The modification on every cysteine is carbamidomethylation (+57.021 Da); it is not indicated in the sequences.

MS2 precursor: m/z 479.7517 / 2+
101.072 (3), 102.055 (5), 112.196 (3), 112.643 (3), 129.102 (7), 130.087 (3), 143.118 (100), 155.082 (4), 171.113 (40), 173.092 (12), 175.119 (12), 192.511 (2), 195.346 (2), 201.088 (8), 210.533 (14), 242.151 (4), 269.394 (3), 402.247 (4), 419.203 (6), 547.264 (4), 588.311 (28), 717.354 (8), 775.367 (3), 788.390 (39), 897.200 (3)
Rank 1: AVAEGENIR, probability 0.99
PTMs: none
Theoretical neutral mass: 957.4880 Da
Intensity explained: 81%
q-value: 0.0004
From protein: Protein GrpE (grpE, Q0KCJ3)
Residues: 59-67
Organism: Cupriavidus necator
Precursor neutral mass: 957.489 Da
Residues the ladder does not order: A1-V2, G5-E6, N7-I8
Peak assignments:
- 102.055: immonium E
- 143.118: a(2)
- 171.113: b(2)
- 173.092: internal AE-CO
- 175.119: y(1)
- 201.088: internal AE
- 242.151: b(3)
- 402.247: y(3)
- 588.311: y(5)
- 717.354: y(6)
- 788.390: y(7)

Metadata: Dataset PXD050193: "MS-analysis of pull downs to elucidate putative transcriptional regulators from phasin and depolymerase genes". Biological source: Cupriavidus necator H16. Sample details: strain: Re2058/pCB113 (derived from H16); material: promoter pull-down eluate from crude protein extract; medium: mineral salts medium with canola oil and urea; treatment: promoter DNA pull-down. Digestion was done with trypsin. Instrument for these spectra: Q Exactive HF. Where isotope peaks gave a fragment's charge, it was converted to its singly charged m/z.